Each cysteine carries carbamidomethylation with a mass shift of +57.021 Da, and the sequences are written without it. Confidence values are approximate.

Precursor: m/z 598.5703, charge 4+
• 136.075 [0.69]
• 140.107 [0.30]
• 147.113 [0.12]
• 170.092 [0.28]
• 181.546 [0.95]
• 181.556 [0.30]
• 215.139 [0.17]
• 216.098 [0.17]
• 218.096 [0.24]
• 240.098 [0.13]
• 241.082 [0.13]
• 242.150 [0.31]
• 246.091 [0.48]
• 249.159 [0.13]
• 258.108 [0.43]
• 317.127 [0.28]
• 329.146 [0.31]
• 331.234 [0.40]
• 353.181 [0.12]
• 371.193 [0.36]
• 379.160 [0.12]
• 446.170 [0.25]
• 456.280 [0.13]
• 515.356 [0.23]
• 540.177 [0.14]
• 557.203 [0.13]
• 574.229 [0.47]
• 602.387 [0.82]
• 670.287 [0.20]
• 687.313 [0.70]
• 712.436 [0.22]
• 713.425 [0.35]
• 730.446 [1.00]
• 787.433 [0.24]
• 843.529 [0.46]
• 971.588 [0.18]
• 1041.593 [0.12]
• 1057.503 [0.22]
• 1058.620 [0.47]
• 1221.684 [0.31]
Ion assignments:
* 136.08 = Y immonium
* 147.11 = y1
* 216.10 = SQ internal
* 218.10 = a2
* 240.10 = EQ-H2O internal
* 242.15 = QI internal
* 246.09 = b2
* 258.11 = EQ internal
* 317.13 = b3
* 329.15 = AEQ internal
* 331.23 = y2
* 353.18 = EQI-H2O internal
* 371.19 = EQI internal
* 379.16 = YSQ internal
* 446.17 = b4
* 456.28 = SK(+56.03)K(+56.03) internal
* 515.36 = y3
* 557.20 = b5-NH3
* 574.23 = b5
* 602.39 = y4
* 670.29 = b6-NH3
* 687.31 = b6
* 712.44 = y5-H2O
* 713.43 = y5-NH3
* 730.45 = y5
* 787.43 = y12-H2O²⁺
* 843.53 = y6
* 971.59 = y7
* 1041.59 = y8-NH3
* 1057.50 = b9
* 1058.62 = y8
* 1221.68 = y9
Proposed sequence: NMAEQIIQEIYSQIQSK(+56.03)K(+56.03)K
Est. probability: 0.90
Modified residues: propionylation on K17 and propionylation on K18
Elemental formula: C105H175N27O34S
Share of listed intensity explained: 82%
Cleavages seen: 15 of 18
From protein: Transketolase (TKT, P29401)
Organism: Homo sapiens
Neutral mass: 2390.252 Da

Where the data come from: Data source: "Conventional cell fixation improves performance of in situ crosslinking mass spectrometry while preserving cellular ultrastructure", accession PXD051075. The study's record names Escherichia coli and Homo sapiens. Sample details: strain: A549; material: cells; treatment: no fixation; dose: 1 mM labeling reagent; time: 30 min labeling; medium: Ham's F-12K with 10% FBS. Protein digestion was performed with trypsin. Tandem mass spectra were obtained on Orbitrap Eclipse by means of HCD fragmentation.